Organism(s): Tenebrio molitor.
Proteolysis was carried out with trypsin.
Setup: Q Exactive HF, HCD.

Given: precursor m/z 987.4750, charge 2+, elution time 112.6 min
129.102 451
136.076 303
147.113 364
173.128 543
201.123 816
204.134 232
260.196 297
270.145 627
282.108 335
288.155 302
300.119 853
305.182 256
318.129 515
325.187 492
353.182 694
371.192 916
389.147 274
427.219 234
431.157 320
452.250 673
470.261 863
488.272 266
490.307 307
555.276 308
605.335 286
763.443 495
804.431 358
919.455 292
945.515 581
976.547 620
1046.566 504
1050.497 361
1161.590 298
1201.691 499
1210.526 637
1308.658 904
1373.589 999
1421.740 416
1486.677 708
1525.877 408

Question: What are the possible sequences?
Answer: SLSTVIYC[Carbamidomethyl]MDAQDMVLK
Confidence in the match: near certain
Competing matches: none

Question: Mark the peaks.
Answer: 129.102 y1-H2O, 136.076 Y immonium, 147.113 y1, 173.128 a2, 201.123 b2, 260.196 y2, 270.145 b3-H2O, 288.155 b3, 371.192 b4-H2O, 470.261 b5-H2O, 488.272 b5, 490.307 y4, 605.335 y5, 804.431 y7, 919.455 y8, 1050.497 y9, 1210.526 y10, 1373.589 y11, 1486.677 y12

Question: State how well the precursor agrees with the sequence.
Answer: The expected m/z is 987.4727, making the error +2.3 ppm.

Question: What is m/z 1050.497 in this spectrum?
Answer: Ion: y9. m/z: 1050.497. Corresponds to the last 9 residues (MDAQDMVLK), charge 1+.

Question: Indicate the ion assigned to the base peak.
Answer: That's y11 at m/z 1373.589, in other words the last 11 residues (YCMDAQDMVLK), charge 1+.